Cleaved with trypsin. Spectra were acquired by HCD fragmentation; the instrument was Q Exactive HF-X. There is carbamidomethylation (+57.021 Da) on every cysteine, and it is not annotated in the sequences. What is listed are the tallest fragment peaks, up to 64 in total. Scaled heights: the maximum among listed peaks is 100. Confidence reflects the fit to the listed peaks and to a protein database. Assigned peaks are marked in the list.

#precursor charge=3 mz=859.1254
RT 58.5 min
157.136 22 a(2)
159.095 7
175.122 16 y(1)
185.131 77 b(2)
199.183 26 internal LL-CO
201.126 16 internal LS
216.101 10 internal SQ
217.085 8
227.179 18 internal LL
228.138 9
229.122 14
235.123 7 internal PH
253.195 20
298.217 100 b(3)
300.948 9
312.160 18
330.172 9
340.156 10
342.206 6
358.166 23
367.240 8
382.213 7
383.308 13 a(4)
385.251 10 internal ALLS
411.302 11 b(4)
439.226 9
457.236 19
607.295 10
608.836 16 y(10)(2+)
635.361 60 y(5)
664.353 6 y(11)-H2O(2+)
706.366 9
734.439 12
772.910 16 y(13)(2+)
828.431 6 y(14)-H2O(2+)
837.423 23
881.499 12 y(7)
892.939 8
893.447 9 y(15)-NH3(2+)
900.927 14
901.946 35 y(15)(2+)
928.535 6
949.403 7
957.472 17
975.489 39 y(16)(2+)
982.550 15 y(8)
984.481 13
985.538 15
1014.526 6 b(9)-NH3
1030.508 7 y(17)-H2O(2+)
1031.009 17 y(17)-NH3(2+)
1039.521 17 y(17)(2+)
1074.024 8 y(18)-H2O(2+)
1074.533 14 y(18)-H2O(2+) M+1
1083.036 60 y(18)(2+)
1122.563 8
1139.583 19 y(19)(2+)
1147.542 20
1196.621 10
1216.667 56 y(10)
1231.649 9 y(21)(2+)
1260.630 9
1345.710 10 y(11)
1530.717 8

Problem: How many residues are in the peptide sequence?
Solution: Its length is 22 residues.

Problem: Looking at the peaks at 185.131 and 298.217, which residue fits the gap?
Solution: The peaks are 113.086 apart, matching leucine or isoleucine (L/I) with residue mass 113.084.

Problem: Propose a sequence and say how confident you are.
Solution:
#1 LALLSQFEEAQEPHTFVPSYIR, probability 99%

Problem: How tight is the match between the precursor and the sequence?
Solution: The theoretical m/z is 859.1112, which gives an error of +16.5 ppm.

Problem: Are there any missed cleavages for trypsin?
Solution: No.